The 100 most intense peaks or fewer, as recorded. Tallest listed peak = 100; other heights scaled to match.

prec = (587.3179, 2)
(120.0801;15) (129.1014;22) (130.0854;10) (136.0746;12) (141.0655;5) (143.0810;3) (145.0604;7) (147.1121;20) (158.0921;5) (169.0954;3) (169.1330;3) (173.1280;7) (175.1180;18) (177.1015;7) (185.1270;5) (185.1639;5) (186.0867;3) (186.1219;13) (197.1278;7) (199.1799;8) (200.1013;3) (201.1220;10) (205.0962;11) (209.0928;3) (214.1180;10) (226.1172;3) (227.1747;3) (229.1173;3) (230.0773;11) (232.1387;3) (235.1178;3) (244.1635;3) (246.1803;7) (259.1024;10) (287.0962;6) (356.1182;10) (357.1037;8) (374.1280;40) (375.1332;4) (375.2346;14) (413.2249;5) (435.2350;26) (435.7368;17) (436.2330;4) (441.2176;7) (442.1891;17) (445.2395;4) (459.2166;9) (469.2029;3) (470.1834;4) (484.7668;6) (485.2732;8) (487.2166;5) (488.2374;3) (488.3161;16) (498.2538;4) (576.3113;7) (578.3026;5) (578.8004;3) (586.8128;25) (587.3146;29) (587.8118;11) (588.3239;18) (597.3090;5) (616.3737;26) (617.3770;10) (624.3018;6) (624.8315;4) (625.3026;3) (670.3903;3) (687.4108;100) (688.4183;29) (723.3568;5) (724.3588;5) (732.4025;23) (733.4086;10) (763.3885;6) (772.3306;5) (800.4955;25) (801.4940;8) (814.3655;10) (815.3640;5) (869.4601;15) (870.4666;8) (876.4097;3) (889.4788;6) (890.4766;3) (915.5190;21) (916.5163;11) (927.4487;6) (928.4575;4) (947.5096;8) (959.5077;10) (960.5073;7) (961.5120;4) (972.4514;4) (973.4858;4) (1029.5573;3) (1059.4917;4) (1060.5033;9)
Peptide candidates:
- SGNDIAQITVR (confidence 0.90)
PTMs: none; Intensity explained: 44%; Cleavages seen: 8 of 10; Protein match: Large ribosomal subunit protein mL45 (mrpl-45, Q95Y71); Taxon: Caenorhabditis elegans; Order taken from the database: S1-G2, T9-V10
Explained peaks: 145.0604 b2+; 158.0921 y1-NH3+; 175.1180 y1+; 259.1024 b3+; 287.0962 int GND; 356.1182 b4-H2O+; 357.1037 b4-NH3+; 374.1280 b4+; 375.1332 b4+ 13C; 375.2346 y3+; 459.2166 a5+; 469.2029 b5-H2O+; 470.1834 b5-NH3+; 487.2166 b5+; 488.3161 y4+; 578.3026 precursor-H2O++; 578.8004 precursor-H2O++ 13C; 587.3146 precursor++; 587.8118 precursor++ 13C; 616.3737 y5+; 617.3770 y5+ 13C; 670.3903 y6-NH3+; 687.4108 y6+; 688.4183 y6+ 13C; 800.4955 y7+; 801.4940 y7+ 13C; 915.5190 y8+; 916.5163 y8+ 13C; 1029.5573 y9+

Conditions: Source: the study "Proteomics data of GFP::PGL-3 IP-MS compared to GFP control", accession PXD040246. Organism of origin: Caenorhabditis elegans. The sample: material: embryos; treatment: heat stress (26 °C); extract: GFP-Trap immunoprecipitation. The protein sample was treated with trypsin for digestion. Acquisition: HCD on Orbitrap Exploris 480.